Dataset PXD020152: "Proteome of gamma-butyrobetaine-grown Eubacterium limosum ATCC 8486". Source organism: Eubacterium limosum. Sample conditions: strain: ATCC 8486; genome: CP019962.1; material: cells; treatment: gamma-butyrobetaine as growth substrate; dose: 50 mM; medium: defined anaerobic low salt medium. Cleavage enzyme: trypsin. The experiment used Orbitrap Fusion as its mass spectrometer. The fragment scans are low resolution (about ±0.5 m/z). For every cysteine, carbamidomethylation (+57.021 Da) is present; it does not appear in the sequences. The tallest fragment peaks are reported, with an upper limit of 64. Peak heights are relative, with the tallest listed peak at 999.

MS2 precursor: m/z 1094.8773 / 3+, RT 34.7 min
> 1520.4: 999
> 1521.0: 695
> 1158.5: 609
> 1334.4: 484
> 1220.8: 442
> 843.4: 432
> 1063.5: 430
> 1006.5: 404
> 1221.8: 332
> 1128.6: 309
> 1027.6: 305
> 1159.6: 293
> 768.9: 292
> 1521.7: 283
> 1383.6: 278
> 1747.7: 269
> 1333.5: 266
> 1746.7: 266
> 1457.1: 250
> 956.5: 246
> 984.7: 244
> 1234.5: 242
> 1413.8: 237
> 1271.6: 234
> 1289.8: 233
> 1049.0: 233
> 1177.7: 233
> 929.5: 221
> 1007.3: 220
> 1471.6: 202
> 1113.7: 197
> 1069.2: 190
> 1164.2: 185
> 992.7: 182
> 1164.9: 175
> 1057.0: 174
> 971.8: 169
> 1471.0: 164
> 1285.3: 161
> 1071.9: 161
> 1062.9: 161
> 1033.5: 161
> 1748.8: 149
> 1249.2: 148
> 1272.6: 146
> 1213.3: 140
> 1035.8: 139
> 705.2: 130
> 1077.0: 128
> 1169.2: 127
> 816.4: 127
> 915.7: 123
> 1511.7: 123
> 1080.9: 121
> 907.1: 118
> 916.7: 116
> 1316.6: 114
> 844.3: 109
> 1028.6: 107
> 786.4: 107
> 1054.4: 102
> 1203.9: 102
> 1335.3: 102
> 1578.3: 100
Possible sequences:
* IAGEFVAQLKEEGVCDGAHIMAIGAEENVPK: 0.99
PTMs: only the fixed ones
Elemental formula: C142H228N38O47S2
Calculated monoisotopic mass: 3281.6060 Da
Mass error: +1.2 ppm
Explained intensity: 61%
Measured neutral mass: 3281.610 Da
Residues whose order the peaks leave open: I1-G3, E4-F5, A7-Q8, G13-V14, C15-D16, G17-H19, A25-E27, P30-K31
What each peak is:
786.4 y7
843.4 y8
956.5 y9
1027.6 y10
1158.5 y11
1271.6 y12
768.9 y15^2
984.7 y19^2
1049.0 y20^2
1113.7 y21^2
1177.7 y22^2
1234.5 y23^2
1333.5 y25^2
1383.6 y26^2
1521.0 y28^2
1471.6 b14
1746.7 b16
1006.5 b19^2
1062.9 b20^2
1128.6 b21^2
1164.2 b22^2
1220.8 b23^2
1249.2 b24^2
1413.8 b27^2
1471.0 b28^2
1520.4 b29^2
816.4 b8 or b15^2
844.3 y8 13C
1028.6 y10 13C
1159.6 y11 13C
1272.6 y12 13C
1747.7 b16 13C